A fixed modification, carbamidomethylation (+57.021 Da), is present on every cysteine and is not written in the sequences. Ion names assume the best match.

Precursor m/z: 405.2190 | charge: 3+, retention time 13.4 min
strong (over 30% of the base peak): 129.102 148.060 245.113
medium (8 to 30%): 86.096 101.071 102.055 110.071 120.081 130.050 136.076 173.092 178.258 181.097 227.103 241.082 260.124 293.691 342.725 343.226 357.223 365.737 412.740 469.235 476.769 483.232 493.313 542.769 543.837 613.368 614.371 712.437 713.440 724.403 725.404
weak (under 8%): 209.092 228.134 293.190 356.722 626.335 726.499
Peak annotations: {"101.07": "Q immonium", "102.06": "E immonium", "130.05": "y1-H2O", "148.06": "y1", "227.10": "y2-H2O", "245.11": "y2", "356.72": "b7^2", "613.37": "b6", "712.44": "b7"}
Hits:
- KGKEAVVQEPE (high, 90%)
Modifications: none; Molecular formula: C52H88N14O19; Share of listed intensity explained: 30%; Bonds covered: 4 of 10; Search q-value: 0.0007; Order not shown by the fragments: K1-V6, Q8-E9

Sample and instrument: The sample material stems from Homo sapiens. The enzyme used for digestion was Glu-C. Fragment spectra were generated by HCD and measured on Orbitrap Fusion Lumos.